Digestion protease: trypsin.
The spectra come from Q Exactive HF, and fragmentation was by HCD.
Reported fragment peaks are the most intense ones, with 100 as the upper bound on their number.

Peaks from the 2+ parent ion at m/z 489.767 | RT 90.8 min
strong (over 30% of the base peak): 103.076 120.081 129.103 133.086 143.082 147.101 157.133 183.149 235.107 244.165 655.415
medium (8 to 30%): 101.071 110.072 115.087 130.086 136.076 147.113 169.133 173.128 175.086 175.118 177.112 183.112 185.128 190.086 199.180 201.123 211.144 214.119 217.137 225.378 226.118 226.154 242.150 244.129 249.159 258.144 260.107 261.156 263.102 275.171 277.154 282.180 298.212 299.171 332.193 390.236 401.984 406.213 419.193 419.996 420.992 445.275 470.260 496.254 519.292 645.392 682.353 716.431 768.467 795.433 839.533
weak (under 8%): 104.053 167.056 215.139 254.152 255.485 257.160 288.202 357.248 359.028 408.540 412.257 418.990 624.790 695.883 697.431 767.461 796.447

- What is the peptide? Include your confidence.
  DFASLIANK
Estimated probability: 99%

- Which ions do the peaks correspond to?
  [(147.113, "y1"), (261.156, "y2"), (332.193, "y3"), (445.275, "y4"), (645.392, "y6"), (716.431, "y7"), (263.102, "b2"), (129.103, "y1-H2O"), (130.086, "y1-NH3"), (244.129, "y2-NH3"), (235.107, "a2"), (298.212, "internal LIA"), (299.171, "internal IAN"), (412.257, "internal LIAN"), (120.081, "imm(F)")]

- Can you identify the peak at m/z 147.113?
  Peak m/z 147.113 -> y1: the last residue (K), charge 1+.

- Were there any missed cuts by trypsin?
  None.

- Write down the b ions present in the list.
  b2.

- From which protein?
  Ion transport domain-containing protein (CHLRE_16g655950v5, A0A2K3CT75), residues 562 to 570.